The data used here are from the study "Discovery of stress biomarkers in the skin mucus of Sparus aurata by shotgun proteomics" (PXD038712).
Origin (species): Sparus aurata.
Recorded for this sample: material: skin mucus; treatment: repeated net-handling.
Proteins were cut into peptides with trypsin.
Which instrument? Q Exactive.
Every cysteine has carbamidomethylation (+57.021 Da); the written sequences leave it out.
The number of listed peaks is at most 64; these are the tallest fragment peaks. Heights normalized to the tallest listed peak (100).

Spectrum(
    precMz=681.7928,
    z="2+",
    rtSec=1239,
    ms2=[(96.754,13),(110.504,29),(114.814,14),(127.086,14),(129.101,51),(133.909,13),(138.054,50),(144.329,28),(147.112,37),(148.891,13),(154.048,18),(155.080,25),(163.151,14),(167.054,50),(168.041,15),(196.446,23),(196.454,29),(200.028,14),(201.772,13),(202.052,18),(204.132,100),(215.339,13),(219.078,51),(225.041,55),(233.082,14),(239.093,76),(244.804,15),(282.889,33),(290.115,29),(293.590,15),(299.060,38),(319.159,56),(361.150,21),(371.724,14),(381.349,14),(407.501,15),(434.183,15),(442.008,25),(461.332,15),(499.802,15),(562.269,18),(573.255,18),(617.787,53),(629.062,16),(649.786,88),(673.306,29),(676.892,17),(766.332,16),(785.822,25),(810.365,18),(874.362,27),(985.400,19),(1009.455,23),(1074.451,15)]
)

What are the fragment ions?
147.112: y1, 204.132: y2, 319.159: y3, 434.183: y4, 874.362: y8, 219.078: b2, 290.115: b3, 361.150: b4, 129.101: y1-H2O, 673.306: y7-CH4SO, 810.365: y8-CH4SO, 985.400: y9-NH3, 1009.455: y10-CH4SO, 155.080: b2-CH4SO, 562.269: b6-CH4SO, 649.786: precursor-CH4SO 2+

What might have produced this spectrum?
{"AM[Oxidation]AAQHGM[Oxidation]VDDGK": 0.99}

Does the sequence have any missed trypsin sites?
No, none.

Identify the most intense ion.
The ion y2 gives the peak at m/z 204.132; it corresponds to the last 2 residues (GK), charge 1+.